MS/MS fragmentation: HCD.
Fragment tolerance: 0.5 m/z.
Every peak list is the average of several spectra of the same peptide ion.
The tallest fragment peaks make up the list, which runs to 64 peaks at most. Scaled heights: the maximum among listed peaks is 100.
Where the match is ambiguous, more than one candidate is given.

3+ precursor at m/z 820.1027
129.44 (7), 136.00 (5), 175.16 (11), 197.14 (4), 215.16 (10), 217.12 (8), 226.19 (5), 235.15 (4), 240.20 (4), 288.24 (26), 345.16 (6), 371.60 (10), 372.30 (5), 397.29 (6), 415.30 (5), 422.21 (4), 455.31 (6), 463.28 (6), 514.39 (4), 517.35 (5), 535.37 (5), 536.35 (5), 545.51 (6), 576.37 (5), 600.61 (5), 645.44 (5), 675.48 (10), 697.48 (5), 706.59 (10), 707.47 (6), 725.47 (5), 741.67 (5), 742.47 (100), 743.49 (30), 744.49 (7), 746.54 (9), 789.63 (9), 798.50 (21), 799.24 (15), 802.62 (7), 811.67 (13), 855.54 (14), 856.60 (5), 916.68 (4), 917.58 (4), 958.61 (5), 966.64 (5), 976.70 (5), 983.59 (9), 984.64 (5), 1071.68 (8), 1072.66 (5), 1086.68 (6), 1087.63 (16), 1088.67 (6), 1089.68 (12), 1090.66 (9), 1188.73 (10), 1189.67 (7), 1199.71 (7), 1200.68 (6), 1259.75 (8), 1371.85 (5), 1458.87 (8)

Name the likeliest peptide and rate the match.
EITAVPHEVLVASEQIPQNDIR
Confidence in the match: confident

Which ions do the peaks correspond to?
175.16 y1, 288.24 y2, 517.35 y4, 645.44 y5, 742.47 y6, 855.54 y7, 983.59 y8, 1199.71 y10, 415.30 b4, 514.39 b5, 976.70 b9, 1089.68 b10, 545.51 b10 2+, 1188.73 b11, 1259.75 b12, 802.62 b15 2+, 725.47 y6-NH3, 966.64 y8-NH3, 397.29 b4-H2O, 958.61 b9-H2O, 1071.68 b10-H2O, 215.16 a2, 743.49 y6 isotope, 856.60 y7 isotope, 984.64 y8 isotope, 1072.66 b10-H2O isotope, 1090.66 b10 isotope, 1189.67 b11 isotope, 1200.68 y10 isotope

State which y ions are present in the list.
y1, y2, y4, y5, y6, y7, y8 and y10.

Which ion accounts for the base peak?
m/z 742.47 is assigned as y6, that is, the last 6 residues (PQNDIR), charge 1+.

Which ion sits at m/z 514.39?
Peak at m/z 514.39, assigned b5: the first 5 residues (EITAV), charge 1+.

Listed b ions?
b4, b5, b9, b10, b11, b12 and b15.